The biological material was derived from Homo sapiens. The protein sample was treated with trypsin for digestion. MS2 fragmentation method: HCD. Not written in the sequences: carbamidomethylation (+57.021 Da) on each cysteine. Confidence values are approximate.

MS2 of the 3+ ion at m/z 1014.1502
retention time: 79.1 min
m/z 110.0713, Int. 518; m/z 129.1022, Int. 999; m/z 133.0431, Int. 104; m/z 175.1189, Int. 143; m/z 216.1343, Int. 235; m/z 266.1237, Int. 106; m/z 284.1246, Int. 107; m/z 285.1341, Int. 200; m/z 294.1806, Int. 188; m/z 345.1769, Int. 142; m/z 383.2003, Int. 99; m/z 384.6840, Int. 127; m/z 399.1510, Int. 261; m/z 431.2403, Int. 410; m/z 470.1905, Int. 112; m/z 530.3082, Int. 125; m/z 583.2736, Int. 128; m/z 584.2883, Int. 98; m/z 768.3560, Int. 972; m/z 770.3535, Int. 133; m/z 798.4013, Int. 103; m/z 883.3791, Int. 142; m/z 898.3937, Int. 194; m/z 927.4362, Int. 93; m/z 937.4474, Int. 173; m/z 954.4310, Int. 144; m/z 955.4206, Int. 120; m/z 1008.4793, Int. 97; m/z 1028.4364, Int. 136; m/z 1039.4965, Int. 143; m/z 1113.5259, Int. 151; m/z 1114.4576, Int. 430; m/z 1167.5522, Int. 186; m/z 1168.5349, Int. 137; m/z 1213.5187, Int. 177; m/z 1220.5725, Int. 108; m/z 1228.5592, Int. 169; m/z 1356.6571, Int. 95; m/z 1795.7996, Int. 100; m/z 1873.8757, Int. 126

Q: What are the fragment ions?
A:
110.0713	imm(H)
129.1022	y1-H2O
133.0431	imm(C(cam))
216.1343	b2
294.1806	y2
345.1769	b3
431.2403	y3
530.3082	y4
584.2883	b10 2+
798.4013	y6
937.4474	y14 2+
1008.4793	prec-NH3 3+
1039.4965	b9
1113.5259	y8
1167.5522	b10
1228.5592	y9
1356.6571	y10
1873.8757	y14

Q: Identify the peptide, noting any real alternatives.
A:
1. SKEGSIWNHQPCFLKDWEMHVHFK: very strong, 99%

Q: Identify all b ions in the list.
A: b2, b3, b9 and b10.

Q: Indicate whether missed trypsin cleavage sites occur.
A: The sequence shows 2: after K2 and K15.

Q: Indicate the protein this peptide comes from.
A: Vesicular integral-membrane protein VIP36 (LMAN2, Q12907), residues 96 to 119.

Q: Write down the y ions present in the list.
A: y2, y3, y4, y6, y8, y9, y10 and y14.